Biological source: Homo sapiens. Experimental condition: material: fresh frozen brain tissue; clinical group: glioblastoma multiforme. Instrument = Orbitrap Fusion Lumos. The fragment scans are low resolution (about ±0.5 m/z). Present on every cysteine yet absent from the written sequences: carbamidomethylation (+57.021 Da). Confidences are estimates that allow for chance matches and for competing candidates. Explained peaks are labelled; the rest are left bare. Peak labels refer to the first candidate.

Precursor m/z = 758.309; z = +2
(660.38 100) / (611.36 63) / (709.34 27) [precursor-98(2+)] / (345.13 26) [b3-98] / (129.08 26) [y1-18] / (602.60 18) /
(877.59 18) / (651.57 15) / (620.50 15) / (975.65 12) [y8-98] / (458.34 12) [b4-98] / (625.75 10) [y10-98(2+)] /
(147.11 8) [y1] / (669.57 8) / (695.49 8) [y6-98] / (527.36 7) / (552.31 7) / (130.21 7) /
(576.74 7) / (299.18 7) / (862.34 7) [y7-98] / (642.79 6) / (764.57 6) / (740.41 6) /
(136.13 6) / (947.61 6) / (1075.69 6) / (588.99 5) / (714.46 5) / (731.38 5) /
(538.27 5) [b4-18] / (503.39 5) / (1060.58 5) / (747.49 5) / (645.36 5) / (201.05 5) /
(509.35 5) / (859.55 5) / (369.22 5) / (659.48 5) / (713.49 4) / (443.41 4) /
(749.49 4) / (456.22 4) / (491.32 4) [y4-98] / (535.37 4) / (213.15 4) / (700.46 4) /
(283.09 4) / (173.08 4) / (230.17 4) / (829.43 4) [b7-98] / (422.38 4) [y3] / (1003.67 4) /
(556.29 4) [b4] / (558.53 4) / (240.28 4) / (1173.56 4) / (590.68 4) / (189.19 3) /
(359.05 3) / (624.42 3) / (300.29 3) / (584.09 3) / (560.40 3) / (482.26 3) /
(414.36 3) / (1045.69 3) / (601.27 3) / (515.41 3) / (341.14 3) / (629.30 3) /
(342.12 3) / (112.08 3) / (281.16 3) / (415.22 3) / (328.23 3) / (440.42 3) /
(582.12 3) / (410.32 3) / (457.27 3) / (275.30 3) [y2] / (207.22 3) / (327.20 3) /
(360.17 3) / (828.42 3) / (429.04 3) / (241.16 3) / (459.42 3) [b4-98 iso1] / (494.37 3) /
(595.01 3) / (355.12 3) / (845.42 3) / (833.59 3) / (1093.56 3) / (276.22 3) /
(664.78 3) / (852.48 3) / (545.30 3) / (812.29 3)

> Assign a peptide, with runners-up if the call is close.
S[+79.9663]FKLS[+79.9663]GFS[+79.9663]FKK (prob. 0.99)

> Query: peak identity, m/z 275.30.
The peak at m/z 275.30 is assigned to y2, which represents the last 2 residues (KK), charge 1+.

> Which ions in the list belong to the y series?
y1, y2 and y3.